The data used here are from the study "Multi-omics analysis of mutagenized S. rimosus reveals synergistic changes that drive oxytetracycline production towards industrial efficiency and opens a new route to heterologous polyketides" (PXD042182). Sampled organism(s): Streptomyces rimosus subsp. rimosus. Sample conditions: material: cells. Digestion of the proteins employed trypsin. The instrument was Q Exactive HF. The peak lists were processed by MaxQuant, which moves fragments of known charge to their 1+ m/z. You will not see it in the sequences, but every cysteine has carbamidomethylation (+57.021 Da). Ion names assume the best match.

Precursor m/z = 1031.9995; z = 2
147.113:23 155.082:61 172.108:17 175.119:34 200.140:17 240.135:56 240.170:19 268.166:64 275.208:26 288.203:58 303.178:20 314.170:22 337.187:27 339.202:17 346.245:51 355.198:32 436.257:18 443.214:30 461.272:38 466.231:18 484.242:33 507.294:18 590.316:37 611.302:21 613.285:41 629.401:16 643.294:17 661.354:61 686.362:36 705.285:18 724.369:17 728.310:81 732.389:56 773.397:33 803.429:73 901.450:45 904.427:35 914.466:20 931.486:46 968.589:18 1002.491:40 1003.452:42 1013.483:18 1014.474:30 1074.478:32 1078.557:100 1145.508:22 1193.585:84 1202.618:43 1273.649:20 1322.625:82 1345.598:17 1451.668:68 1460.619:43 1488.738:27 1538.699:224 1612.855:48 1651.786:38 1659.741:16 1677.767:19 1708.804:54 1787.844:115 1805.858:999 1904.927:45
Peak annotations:
147.11	y(1) +K
275.21	y(2) +K
346.25	y(3) +A
461.27	y(4) +D
590.32	y(5) +E
661.35	y(6) +A
732.39	y(7) +A
803.43	y(8) +A
931.49	y(9) +Q
1078.56	y(10) +F
1193.59	y(11) +D
1322.63	y(12) +E
1451.67	y(13) +E
1538.70	y(14) +S
1651.79	y(15) +L
1708.80	y(16) +G
1805.86	y(17) +P
1904.93	y(18) +V
355.20	b(4)
914.47	y(9)-NH3
1787.84	y(17)-H2O
240.14	b(3)-H2O
337.19	b(4)-H2O
507.29	b(6)-H2O
155.08	int. PG
200.14	int. AK
268.17	int. PGL
484.24	int. PGLSE
613.29	int. PGLSEE
Sequences that fit:
#1 ASVPGLSEEDFQAAAEDAKK	very high, 99%
Mods: none
Precursor error: -0.5 ppm
Intensity explained: 72%
Bonds covered: 18 of 19
Organism: Streptomyces rimosus